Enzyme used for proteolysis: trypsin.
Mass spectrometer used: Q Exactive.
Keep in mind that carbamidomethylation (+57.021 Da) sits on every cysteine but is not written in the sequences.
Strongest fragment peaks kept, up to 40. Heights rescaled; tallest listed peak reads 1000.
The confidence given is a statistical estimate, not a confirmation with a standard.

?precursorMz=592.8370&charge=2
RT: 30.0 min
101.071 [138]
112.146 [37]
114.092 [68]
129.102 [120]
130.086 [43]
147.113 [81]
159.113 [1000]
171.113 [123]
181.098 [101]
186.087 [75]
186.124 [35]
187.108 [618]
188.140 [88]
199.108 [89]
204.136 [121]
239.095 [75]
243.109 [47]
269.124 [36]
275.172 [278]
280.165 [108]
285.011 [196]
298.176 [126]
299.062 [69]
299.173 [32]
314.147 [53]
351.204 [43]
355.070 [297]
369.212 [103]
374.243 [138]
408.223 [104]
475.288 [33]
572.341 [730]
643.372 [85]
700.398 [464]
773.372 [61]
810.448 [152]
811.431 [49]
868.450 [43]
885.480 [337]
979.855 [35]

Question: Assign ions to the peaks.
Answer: 101.071 imm Q; 129.102 y1-H2O; 130.086 y1-NH3; 147.113 y1; 159.113 a2; 171.113 int(IG); 181.098 int(PT-H2O); 186.087 int(GQ); 186.124 y2-H2O; 187.108 b2; 199.108 int(PT); 204.136 y2; 243.109 int(GQG); 275.172 y3; 280.165 int(PTV-H2O); 298.176 int(PTV); 299.173 int(IGQ); 314.147 int(GQGA); 369.212 int(APTV); 374.243 y4; 475.288 y5; 572.341 y6; 643.372 y7; 700.398 y8; 810.448 y9-H2O; 811.431 b9; 868.450 y10-NH3; 885.480 y10

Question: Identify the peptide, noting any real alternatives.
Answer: SVIGQGAPTVAGK (0.99)

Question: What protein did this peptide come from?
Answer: Transketolase (tkt, S6A4J8, Treponema pedis), residues 277 to 289.

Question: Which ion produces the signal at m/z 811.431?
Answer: m/z 811.431 is b9: the first 9 residues (SVIGQGAPT), charge 1+.